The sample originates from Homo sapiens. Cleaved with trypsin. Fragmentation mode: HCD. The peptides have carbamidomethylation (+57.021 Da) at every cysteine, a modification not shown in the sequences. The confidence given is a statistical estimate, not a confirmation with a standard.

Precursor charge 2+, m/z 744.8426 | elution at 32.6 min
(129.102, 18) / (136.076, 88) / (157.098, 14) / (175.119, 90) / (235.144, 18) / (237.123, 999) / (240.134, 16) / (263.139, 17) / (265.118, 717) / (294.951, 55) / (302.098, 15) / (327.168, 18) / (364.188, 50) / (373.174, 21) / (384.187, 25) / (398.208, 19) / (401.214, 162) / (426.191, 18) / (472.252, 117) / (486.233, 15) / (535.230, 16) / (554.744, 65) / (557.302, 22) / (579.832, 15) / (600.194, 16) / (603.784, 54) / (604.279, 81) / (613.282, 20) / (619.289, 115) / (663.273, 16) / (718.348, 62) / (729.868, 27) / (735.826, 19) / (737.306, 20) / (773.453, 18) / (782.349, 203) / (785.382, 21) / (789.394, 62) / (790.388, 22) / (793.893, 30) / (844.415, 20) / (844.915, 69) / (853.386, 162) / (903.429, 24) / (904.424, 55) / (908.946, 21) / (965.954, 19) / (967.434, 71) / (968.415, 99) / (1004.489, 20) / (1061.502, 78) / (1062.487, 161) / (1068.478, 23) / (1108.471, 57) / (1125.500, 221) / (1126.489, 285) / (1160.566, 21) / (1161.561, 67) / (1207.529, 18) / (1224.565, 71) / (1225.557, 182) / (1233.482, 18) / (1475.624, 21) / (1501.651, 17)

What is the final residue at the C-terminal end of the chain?
Residue: arginine (R).

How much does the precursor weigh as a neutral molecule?
By the relation M = (m/z − 1.00728) × 2, M is 1487.671 Da.

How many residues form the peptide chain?
13 amino acid residues.

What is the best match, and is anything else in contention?
1. TYVGTNAYM[+15.9949]APER - 99%

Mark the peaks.
int VG-28 = 129.10, imm Y = 136.08, int VG = 157.10, y1 = 175.12, int YV-28 = 235.14, a2 = 237.12, int YV = 263.14, b2 = 265.12, b3 = 364.19, y3-17 = 384.19, y3 = 401.21, y4 = 472.25, y10-17^2 = 554.74, y11-18^2 = 603.78, y11-17^2 = 604.28, y5 = 619.29, y6-64 = 718.35, y6 = 782.35, y7-64 = 789.39, y7 = 853.39, y8-64 = 903.43, y8 = 967.43, y10-64 = 1061.50, y9 = 1068.48, y10-17 = 1108.47, y10 = 1125.50, y11-64 = 1160.57, y11 = 1224.57

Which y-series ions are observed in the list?
y1, y3, y4, y5, y6, y7, y8, y9, y10 and y11.